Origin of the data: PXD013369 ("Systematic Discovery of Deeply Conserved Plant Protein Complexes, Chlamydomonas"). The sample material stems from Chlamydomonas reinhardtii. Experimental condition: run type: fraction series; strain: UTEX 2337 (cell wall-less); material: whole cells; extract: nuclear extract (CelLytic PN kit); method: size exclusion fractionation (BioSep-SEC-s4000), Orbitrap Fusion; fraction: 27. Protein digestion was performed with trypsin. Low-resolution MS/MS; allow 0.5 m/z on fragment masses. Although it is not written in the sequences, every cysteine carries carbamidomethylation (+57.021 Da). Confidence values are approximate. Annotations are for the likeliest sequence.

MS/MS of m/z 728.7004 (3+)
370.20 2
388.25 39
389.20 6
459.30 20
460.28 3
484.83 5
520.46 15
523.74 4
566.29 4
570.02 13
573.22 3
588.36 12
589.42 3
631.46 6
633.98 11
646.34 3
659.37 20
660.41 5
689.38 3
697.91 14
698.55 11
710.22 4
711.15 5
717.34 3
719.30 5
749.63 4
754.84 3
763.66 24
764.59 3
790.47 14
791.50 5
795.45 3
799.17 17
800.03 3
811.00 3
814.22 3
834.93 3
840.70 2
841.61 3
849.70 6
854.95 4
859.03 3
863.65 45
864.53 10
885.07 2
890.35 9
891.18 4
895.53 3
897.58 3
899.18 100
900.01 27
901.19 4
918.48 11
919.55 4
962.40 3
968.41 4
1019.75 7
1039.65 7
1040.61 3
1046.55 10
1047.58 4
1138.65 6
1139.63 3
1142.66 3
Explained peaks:
ion	m/z
y4	388.25
y5	459.30
y6	588.36
y7	659.37
y8	790.47
y9	918.48
y10	1046.55
b9	897.58
b10++	484.83
b11	1039.65
b11++	520.46
b12	1138.65
b12++	570.02
b13++	633.98
b14++	697.91
b15++	763.66
b16++	799.17
b17++	863.65
b18++	899.18
b5-NH3	566.29
y4 iso1	389.20
y5 iso1	460.28
y6 iso1	589.42
y7 iso1	660.41
y8 iso1	791.50
b11 iso1	1040.61
y10 iso1	1047.58
b12 iso1	1139.63
Candidate peptides: {"AQFVHSGGLAAVQQMAEAPGSK": 0.99}
PTMs: none
Molecular formula: C94H150N28O30S
Theoretical neutral mass: 2183.0793 Da
Precursor error: +0.0 ppm
Protein match: Sperm-associated antigen 6 (CHLRE_09g394251v5, A0A2K3DEG1)
Location: 449-470
Organism: Chlamydomonas reinhardtii
Measured neutral mass: 2183.079 Da